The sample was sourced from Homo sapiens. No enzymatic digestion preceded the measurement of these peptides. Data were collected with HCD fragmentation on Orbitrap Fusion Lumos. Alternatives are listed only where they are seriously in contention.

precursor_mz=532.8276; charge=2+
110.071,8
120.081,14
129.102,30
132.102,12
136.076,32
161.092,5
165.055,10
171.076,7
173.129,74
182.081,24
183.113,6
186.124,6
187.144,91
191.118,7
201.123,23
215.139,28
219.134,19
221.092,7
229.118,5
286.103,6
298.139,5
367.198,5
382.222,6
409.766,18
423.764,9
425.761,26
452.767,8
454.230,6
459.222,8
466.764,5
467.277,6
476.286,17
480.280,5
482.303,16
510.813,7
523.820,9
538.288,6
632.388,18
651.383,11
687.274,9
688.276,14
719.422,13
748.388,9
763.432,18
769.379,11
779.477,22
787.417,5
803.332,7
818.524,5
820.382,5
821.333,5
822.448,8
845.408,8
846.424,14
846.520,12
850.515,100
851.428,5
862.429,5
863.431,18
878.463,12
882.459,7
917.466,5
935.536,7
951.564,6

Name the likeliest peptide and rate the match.
* TLAKRYISL	99%

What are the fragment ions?
132.102 (y1) | 136.076 (imm(Y)) | 187.144 (a2) | 201.123 (y2-H2O) | 215.139 (b2) | 219.134 (y2) | 423.764 (b7^2+) | 425.761 (y7^2+) | 467.277 (b8^2+) | 482.303 (y8^2+) | 523.820 (parent-H2O^2+) | 651.383 (y5) | 779.477 (y6) | 818.524 (a7) | 846.520 (b7) | 850.515 (y7)
Probable second peptide in the scan: STDPSVLGKY/2 at m/z 533.77, with 182.081 (y1) | 367.198 (y3) | 480.280 (y4) | 763.432 (y7) | 878.463 (y8)